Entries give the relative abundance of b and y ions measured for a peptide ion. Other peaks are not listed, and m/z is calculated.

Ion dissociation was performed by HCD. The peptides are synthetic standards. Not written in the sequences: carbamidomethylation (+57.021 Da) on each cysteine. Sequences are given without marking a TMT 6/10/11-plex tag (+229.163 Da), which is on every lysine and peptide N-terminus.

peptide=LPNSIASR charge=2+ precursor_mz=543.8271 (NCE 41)
175.119	47	y1
262.151	6	y2
333.188	9	y3
343.254	65	b1
372.704	2	y7++
440.307	2	b2
446.272	5	y4
533.304	9	y5
554.350	17	b3
641.382	45	b4
647.347	9	y6
744.400	100	y7
754.466	11	b5
825.503	7	b6

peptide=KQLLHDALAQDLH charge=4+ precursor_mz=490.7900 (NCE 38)
156.077	65	y1
269.161	17	y2
294.218	3	b1++
358.247	23	b2++
360.243	18	b5+++
384.188	7	y3
398.585	100	b6+++
414.789	60	b3++
422.264	29	b7+++
459.959	3	b8+++
471.331	85	b4++
512.246	3	y4
539.860	9	b5++
583.283	9	y5
597.374	33	b6++
632.893	14	b7++
689.435	4	b8++
696.367	3	y6
715.487	1	b2
724.953	2	b9++
767.405	1	y7
828.571	2	b3
941.655	2	b4

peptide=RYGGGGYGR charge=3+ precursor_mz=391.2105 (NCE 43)
175.119	100	y1
232.140	32	y2
360.703	14	b5++
389.214	45	b6++
395.204	10	y3
452.225	13	y4
470.746	10	b7++
509.247	24	y5
566.268	12	y6
623.290	54	y7
786.353	7	y8

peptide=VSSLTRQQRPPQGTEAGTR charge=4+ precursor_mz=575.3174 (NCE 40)
175.119	80	y1
276.167	3	y2
329.239	19	b1
333.188	20	y3
404.225	74	y4
416.271	21	b2
429.256	11	b9+++
437.271	22	b6++
458.728	13	y9++
461.607	2	b10+++
501.301	19	b7++
503.303	100	b3
507.254	36	y10++
533.268	34	y5
536.644	2	b12+++
555.651	3	b13+++
561.628	3	y15+++
565.330	31	b8++
585.305	16	y11++
589.334	6	b14+++
599.322	2	y16+++
616.387	52	b4
628.333	7	y17+++
632.348	56	b15+++
634.315	18	y6
643.381	10	b9++
649.334	21	y12++
656.027	13	b16+++
657.344	24	y18+++
675.034	37	b17+++
691.337	81	y7
708.717	27	b18+++
713.363	40	y13++
717.434	16	b5
740.433	8	b11++
819.396	21	y8
916.448	33	y9
948.018	4	b15++
985.512	3	y18++
1013.501	53	y10
1129.653	3	b8

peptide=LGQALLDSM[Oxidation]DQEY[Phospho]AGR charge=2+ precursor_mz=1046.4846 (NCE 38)
175.119	35	y1
232.140	22	y2
303.178	20	y3
343.254	76	b1
400.276	49	b2
528.334	88	b3
546.207	35	y4
599.371	100	b4
675.250	8	y5
712.456	86	b5
803.308	20	y6
825.540	44	b6
918.335	14	y7
940.567	84	b7
1027.599	14	b8
1152.403	7	y9
1289.661	4	b10
1380.514	2	y11

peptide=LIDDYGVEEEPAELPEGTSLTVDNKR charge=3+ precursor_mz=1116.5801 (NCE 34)
175.119	13	y1
266.692	2	y2++
323.714	36	y3++
343.254	42	b1
381.227	3	y4++
430.761	2	y5++
456.338	25	b2
481.285	3	y6++
532.377	5	y2
537.827	3	y7++
571.365	51	b3
581.343	3	y8++
631.867	3	y9++
646.420	61	y3
660.378	19	y10++
686.392	92	b4
724.899	2	y11++
761.447	12	y4
773.425	63	y12++
829.967	18	y13++
849.456	35	b5
860.515	8	y5
894.489	4	y14++
906.477	100	b6
961.563	18	y6
978.534	29	y16++
1005.545	76	b7
1043.055	3	y17++
1074.647	9	y7
1107.576	4	y18++
1134.588	48	b8
1161.679	13	y8
1172.098	1	y19++
1250.142	1	y21++
1262.727	9	y9
1263.631	42	b9
1319.748	25	y10
1331.674	3	y22++
1392.673	73	b10
1448.791	10	y11
1489.726	2	b11
1503.243	1	y25++
1545.843	91	y12
1560.763	5	b12
1587.311	3	b25++
1658.927	11	y13
1689.806	12	b13
1787.970	4	y14
1802.890	5	b14
1859.007	3	y15
1956.060	6	y16

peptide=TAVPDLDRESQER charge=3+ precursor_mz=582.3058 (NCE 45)
175.119	62	y1
304.162	6	y2
331.218	35	b1
402.255	100	b2
402.702	25	y6++
432.220	5	y3
460.215	3	y7++
501.323	69	b3
516.757	36	y8++
519.252	25	y4
549.311	2	b8++
574.271	2	y9++
622.797	8	y10++
648.295	26	y5
657.349	1	b10++
672.331	2	y11++
707.850	3	y12++
713.403	30	b5
721.378	1	b11++
785.899	2	b12++
804.396	3	y6
941.514	3	b7
1032.507	1	y8
1244.587	1	y10

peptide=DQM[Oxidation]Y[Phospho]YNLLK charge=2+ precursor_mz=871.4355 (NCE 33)
345.197	69	b1
376.276	100	y1
473.256	27	b2
489.360	39	y2
602.444	20	y3
620.291	7	b3
716.487	15	y4
879.550	13	y5
1026.384	3	b5
1122.580	8	y6
1140.427	7	b6
1253.511	7	b7
1269.615	3	y7
1366.595	12	b8

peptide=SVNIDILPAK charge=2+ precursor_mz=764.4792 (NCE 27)
317.202	15	b1
376.276	20	y1
416.271	23	b2
447.313	2	y2
530.314	16	b3
544.366	100	y3
643.398	24	b4
657.450	29	y4
758.425	46	b5
770.534	36	y5
871.509	21	b6
885.561	17	y6
984.593	39	b7
998.645	4	y7
1112.688	8	y8
1152.683	4	b9
1211.756	3	y9

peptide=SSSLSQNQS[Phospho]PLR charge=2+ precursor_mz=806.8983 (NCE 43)
175.119	100	y1
288.203	7	y2
317.202	30	b1
385.256	60	y3
404.234	27	b2
491.266	66	b3
604.350	42	b4
691.382	32	b5
819.441	21	b6
933.484	15	b7